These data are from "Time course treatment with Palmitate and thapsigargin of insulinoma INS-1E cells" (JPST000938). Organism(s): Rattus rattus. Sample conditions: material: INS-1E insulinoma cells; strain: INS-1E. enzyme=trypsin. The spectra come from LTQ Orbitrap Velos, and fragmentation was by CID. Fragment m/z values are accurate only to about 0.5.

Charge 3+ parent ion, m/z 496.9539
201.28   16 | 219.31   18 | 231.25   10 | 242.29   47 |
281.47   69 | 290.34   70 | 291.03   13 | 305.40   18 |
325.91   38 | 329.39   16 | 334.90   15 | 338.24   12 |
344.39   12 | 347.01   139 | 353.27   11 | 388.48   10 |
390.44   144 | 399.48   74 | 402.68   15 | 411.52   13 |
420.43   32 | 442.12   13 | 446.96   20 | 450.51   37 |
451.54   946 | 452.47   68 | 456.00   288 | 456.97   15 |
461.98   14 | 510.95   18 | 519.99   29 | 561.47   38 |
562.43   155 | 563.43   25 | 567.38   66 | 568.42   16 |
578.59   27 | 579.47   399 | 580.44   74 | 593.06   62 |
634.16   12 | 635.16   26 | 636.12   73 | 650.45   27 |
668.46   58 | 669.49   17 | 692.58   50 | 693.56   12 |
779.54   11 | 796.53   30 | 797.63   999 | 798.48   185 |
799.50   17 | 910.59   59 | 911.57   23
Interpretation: (itraq8)-DFTELQK(itraq8) (confidence 0.99)
Chemical formula: C53[13C]14H109N15[15N]2O20
Calculated monoisotopic mass: 1487.8445 Da
Precursor error: -3.1 ppm
Cleavages seen: 6 of 6
Protein: Microtubule-actin cross-linking factor 1 (Macf1, D3ZHV2)
Protein positions: 2240-2246
Residues the ladder does not order: none
Matched peaks:
290.34 → y2^2
347.01 → y3^2
390.44 → b4-H2O^2
399.48 → b4^2
420.43 → b1
451.54 → y1
452.47 → y1 isotope
456.00 → b5^2
519.99 → b6^2
561.47 → y2-H2O
562.43 → y2-NH3
563.43 → y2-NH3 isotope
567.38 → b2
568.42 → b2 isotope
579.47 → y2
580.44 → y2 isotope
650.45 → b3-H2O
668.46 → b3
669.49 → b3 isotope
692.58 → y3
693.56 → y3 isotope
797.63 → b4
798.48 → b4 isotope
910.59 → b5
911.57 → b5 isotope